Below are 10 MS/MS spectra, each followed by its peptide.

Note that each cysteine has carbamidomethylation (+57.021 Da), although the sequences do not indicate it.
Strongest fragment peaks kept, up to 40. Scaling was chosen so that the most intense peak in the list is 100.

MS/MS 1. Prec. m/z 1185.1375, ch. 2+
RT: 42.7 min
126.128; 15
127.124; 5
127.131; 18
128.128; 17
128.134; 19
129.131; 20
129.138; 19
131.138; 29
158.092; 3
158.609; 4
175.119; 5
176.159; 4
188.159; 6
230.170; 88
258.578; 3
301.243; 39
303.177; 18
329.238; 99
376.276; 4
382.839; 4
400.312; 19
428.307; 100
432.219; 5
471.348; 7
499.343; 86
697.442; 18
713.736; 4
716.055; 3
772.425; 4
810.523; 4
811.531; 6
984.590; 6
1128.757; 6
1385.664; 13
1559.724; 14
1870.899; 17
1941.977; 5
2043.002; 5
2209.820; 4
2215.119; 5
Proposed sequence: TKVVAPTISSPVCQEQLVEAGR
Match probability: 0.90
Intensity explained: 13%
Bonds covered: 8 of 21
Measured neutral mass: 2368.260 Da
Identified fragments: y1-NH3 158.092, y1 175.119, y3 303.177, y4 432.219, y7 772.425, b8 810.523, b10 984.590, y12 1385.664, y14 1559.724, y17 1870.899, y18 1941.977

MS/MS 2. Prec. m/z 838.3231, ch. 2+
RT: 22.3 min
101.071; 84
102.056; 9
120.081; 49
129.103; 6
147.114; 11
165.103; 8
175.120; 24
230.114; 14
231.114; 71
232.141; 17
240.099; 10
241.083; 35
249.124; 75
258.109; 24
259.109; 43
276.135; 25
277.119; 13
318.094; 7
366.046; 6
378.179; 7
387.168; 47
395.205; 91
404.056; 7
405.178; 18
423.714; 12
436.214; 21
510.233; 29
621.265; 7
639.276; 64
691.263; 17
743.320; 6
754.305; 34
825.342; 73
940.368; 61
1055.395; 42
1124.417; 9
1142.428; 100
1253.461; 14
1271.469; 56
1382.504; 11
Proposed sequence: Q[+0.9840]FQESDDADEDYGR
Match probability: 0.98
Intensity explained: 85%
Bonds covered: 12 of 13
Measured neutral mass: 1674.632 Da
Identified fragments: immonium Q 101.071, a1 102.056, immonium F 120.081, y1 175.120, internal-QE-CO 230.114, y2 232.141, internal-QE-H2O 240.099, a2 249.124, internal-QE 258.109, b2-H2O 259.109, internal-FQ 276.135, b2 277.119, internal-SDD 318.094, y3-NH3 378.179, b3-H2O 387.168, y3 395.205, b3 405.178, y4 510.233, y5-H2O 621.265, y5 639.276, y12-H2O++ 691.263, y6 754.305, y7 825.342, y8 940.368, y9 1055.395, y10-H2O 1124.417, y10 1142.428, y11-H2O 1253.461, y11 1271.469, y12-NH3 1382.504

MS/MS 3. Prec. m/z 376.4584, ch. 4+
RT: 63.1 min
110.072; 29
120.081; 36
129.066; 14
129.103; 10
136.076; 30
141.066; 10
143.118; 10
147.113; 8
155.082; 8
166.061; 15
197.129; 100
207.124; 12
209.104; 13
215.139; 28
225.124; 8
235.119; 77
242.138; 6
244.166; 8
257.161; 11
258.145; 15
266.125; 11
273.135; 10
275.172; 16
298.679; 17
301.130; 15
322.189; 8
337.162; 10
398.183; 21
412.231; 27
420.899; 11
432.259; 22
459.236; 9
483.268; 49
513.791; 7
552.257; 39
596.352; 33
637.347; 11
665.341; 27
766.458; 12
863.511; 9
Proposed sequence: ELPHYPGLLAHQK
Match probability: 0.99
Intensity explained: 75%
Bonds covered: 9 of 12
Measured neutral mass: 1501.804 Da
Identified fragments: immonium H 110.072, y1-H2O 129.103, immonium Y 136.076, y1 147.113, internal-PG 155.082, internal-PH-CO 207.124, internal-AH 209.104, a2 215.139, b2-H2O 225.124, internal-PH 235.119, y4++ 242.138, y2-H2O 257.161, y2-NH3 258.145, internal-HQ 266.125, internal-HY-CO 273.135, y2 275.172, y5++ 298.679, internal-HY 301.130, internal-LAH 322.189, internal-AHQ 337.162, internal-PHY 398.183, y3 412.231, y11+++ 420.899, y8++ 432.259, b4-H2O 459.236, y4 483.268, y9++ 513.791, internal-PHYPG 552.257, y5 596.352, internal-PHYPGL 665.341, y7 766.458, y8 863.511

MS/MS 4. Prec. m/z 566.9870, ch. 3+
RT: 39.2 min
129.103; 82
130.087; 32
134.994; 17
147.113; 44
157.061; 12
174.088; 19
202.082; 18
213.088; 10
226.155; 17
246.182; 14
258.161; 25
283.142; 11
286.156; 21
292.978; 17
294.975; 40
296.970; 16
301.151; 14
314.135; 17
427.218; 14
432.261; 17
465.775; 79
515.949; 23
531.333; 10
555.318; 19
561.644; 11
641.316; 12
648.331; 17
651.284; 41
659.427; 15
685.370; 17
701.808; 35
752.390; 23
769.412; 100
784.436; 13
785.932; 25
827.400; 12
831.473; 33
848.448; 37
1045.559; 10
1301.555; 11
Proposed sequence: KPSEIVDVGDKVWVK
Match probability: 0.99
Intensity explained: 64%
Bonds covered: 11 of 14
Measured neutral mass: 1697.939 Da
Identified fragments: y1-H2O 129.103, y1-NH3 130.087, y1 147.113, b2 226.155, y2 246.182, internal-VW-CO 258.161, internal-VW 286.156, internal-GDK 301.151, internal-PSE 314.135, internal-PSEI 427.218, y3 432.261, y8++ 465.775, y4 531.333, b5 555.318, internal-PSEIVD 641.316, y5 659.427, y12-NH3++ 685.370, b7-NH3 752.390, b7 769.412, y14++ 785.932, y7 831.473, y9 1045.559

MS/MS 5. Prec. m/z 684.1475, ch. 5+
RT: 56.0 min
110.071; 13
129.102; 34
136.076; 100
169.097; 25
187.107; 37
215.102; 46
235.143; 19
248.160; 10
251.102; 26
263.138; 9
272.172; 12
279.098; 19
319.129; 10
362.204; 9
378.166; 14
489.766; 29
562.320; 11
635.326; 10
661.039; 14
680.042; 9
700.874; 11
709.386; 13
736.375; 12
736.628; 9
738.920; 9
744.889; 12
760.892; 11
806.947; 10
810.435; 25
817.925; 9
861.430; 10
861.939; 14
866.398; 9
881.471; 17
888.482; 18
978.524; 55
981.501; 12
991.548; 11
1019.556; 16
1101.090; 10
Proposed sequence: VDYVNCGHVTAYGPGLTHGVVNKPATFTVNTK
Match probability: 0.90
Intensity explained: 76%
Bonds covered: 13 of 31
Measured neutral mass: 3415.701 Da
Identified fragments: immonium H 110.071, y1-H2O 129.102, immonium Y 136.076, internal-PA 169.097, a2 187.107, b2 215.102, internal-YV-CO 235.143, y2 248.160, internal-DY-CO 251.102, internal-YV 263.138, internal-DY 279.098, y3 362.204, b3 378.166, y9++ 489.766, y5 562.320, y19+++ 661.039, y20+++ 680.042, y6 709.386, y15++ 806.947, y7 810.435, y8 881.471, y9 978.524, y20++ 1019.556, y21++ 1101.090

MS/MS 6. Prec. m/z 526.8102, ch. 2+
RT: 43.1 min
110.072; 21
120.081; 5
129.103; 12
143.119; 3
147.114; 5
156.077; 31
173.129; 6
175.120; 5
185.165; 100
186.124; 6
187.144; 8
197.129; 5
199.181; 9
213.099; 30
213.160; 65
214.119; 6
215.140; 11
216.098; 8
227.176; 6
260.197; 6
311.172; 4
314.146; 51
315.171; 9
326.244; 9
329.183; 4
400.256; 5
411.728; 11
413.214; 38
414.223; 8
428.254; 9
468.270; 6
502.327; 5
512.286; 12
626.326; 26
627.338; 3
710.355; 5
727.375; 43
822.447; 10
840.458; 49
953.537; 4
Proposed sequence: VLLTNVVTGH
Match probability: 0.99
Intensity explained: 88%
Bonds covered: 9 of 9
Measured neutral mass: 1051.606 Da
Identified fragments: immonium H 110.072, y1 156.077, a2 185.165, internal-NV-CO 186.124, internal-LT-CO 187.144, internal-LT-H2O 197.129, internal-LL-CO 199.181, y2 213.099, b2 213.160, internal-NV 214.119, internal-LT 215.140, internal-TN 216.098, internal-LL 227.176, internal-LTN-H2O 311.172, y3 314.146, b3 326.244, internal-LTN 329.183, y8-H2O++ 411.728, y4 413.214, internal-LTNV 428.254, y9-H2O++ 468.270, y5 512.286, y6 626.326, y7 727.375, y8-H2O 822.447, y8 840.458, y9 953.537

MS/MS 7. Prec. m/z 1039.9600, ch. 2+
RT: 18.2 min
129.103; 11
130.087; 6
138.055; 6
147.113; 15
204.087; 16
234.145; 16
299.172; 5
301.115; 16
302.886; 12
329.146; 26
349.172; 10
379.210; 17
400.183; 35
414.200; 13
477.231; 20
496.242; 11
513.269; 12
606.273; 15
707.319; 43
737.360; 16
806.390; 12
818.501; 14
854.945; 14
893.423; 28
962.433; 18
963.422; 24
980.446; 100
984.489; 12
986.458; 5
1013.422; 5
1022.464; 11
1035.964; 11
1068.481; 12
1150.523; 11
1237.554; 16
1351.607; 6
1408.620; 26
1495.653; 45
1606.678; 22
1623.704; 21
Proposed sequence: [+42.0106]-DNALQSGNSQESVTEQDSK
Match probability: 0.99
Intensity explained: 46%
Bonds covered: 15 of 18
Measured neutral mass: 2077.905 Da
Identified fragments: y1-H2O 129.103, y1-NH3 130.087, y1 147.113, y2 234.145, internal-NAL 299.172, y3 349.172, y4 477.231, y5 606.273, y6 707.319, y7 806.390, y8 893.423, y9 1022.464, y10 1150.523, y11 1237.554, y12 1351.607, y13 1408.620, y14 1495.653, y15-NH3 1606.678, y15 1623.704

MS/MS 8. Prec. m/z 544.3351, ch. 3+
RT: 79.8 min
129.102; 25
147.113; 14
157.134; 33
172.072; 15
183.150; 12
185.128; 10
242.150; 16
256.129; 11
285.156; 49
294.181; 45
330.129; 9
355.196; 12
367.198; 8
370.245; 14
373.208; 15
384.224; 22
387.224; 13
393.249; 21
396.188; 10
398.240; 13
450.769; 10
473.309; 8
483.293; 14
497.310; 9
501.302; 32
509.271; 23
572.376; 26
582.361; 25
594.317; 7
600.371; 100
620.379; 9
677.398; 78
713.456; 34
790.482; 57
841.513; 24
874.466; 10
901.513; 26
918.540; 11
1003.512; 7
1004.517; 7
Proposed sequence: KVVSSVLQLGNIVFK
Match probability: 0.99
Intensity explained: 79%
Bonds covered: 9 of 14
Measured neutral mass: 1629.983 Da
Identified fragments: y1-H2O 129.102, y1 147.113, internal-GN 172.072, b5-H2O++ 242.150, internal-LGN 285.156, y2 294.181, internal-VVSS 373.208, internal-GNIV 384.224, internal-SSVL 387.224, y3 393.249, internal-LGNI 398.240, a5 473.309, b5-H2O 483.293, b10-H2O++ 497.310, b5 501.302, a6 572.376, b6-H2O 582.361, b6 600.371, y5 620.379, y6 677.398, b7 713.456, y7 790.482, b8 841.513, y8-NH3 901.513, y8 918.540

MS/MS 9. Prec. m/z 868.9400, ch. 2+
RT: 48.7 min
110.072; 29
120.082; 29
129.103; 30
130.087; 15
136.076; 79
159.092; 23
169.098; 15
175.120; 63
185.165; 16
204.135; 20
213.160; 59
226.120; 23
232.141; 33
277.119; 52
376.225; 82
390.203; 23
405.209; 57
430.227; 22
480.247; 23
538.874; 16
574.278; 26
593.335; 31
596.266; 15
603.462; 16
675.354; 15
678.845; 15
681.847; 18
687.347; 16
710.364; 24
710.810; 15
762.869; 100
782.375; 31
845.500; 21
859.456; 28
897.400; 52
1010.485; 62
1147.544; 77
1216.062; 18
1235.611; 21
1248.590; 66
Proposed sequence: LVYLTHLDYVDTER
Match probability: 0.90
Intensity explained: 58%
Bonds covered: 9 of 13
Measured neutral mass: 1735.865 Da
Identified fragments: immonium H 110.072, immonium Y 136.076, y1 175.120, a2 185.165, b2 213.160, b3 376.225, y3 405.209, y9++ 574.278, y12++ 762.869, y6 782.375, y7 897.400, y8 1010.485, y9 1147.544, y10 1248.590

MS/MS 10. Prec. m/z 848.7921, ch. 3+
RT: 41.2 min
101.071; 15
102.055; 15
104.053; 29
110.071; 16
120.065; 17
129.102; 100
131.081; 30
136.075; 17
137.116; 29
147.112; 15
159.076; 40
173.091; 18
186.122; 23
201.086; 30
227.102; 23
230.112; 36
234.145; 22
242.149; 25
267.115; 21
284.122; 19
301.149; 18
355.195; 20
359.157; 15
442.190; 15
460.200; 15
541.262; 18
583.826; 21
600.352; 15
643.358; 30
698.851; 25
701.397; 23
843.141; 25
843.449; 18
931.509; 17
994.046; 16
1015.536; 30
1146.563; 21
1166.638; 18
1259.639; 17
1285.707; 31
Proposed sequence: SAAETVTKGGIMLPEKSQGKVLQAT
Match probability: 0.90
Intensity explained: 54%
Bonds covered: 8 of 24
Measured neutral mass: 2543.354 Da
Identified fragments: immonium Q 101.071, y1-H2O 102.055, immonium M 104.053, y1 120.065, a2 131.081, b2 159.076, y2-H2O 173.091, internal-KG 186.122, internal-AE 201.086, internal-PE 227.102, b3 230.112, internal-LQ 242.149, y3-H2O 301.149, internal-PEK 355.195, b4 359.157, b5-H2O 442.190, b5 460.200, b6-H2O 541.262, y12++ 643.358, y9 931.509, b11 1015.536, y12 1285.707

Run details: The material is from Homo sapiens. The data were collected using HCD fragmentation.